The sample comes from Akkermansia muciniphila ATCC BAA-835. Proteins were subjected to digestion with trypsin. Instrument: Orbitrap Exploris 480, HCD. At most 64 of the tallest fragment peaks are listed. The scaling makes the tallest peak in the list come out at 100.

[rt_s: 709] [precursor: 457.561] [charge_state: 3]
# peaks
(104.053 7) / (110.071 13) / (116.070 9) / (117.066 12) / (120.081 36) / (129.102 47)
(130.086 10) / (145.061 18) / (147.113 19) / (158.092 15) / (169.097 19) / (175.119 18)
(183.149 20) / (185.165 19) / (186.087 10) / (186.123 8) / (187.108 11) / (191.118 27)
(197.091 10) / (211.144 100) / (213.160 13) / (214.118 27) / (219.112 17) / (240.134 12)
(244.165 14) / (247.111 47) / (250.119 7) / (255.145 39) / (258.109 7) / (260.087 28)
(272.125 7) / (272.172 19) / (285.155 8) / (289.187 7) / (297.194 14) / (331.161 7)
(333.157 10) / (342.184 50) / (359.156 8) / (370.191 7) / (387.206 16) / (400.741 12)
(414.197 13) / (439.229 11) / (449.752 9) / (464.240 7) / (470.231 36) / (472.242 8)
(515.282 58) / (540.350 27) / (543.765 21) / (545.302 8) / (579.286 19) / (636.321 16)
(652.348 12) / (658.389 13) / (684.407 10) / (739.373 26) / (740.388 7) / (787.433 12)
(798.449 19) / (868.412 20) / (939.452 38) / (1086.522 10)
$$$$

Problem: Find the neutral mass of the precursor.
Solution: 1369.661 Da [(m/z − 1.00728) × 3].

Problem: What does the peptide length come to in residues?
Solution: It has 13 residues.

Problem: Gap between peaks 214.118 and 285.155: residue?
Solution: Subtraction gives 71.037, which matches the residue mass of alanine (A) (71.037).

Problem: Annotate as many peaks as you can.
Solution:
147.113,y1+ +K
289.187,y3+ +AA
515.282,y5+ +PE
739.373,y7+ +SH
370.191,y7++
868.412,y8+ +E
939.452,y9+ +A
470.231,y9++
1086.522,y10+ +F
543.765,y10++
579.286,y11++ +A
214.118,b2+ +VN
285.155,b3+ +A
129.102,y1-H2O+
130.086,y1-NH3+
197.091,b2-NH3+
186.123,a2+
272.125,int EAA
333.157,int NAF
110.071,Imm-H
120.081,Imm-F

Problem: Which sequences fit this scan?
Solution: VNAFAESHPEAAK
Estimated confidence: 99%
Likely also present: SGDVLVNGSPAKPK, 3+, precursor 456.92. Ions: b2+ 145.061, y2+ 244.165, b3+ 260.087, b4+ 359.156, b5+ 472.242, y5+ 540.350, y7+ 684.407, y8+ 798.449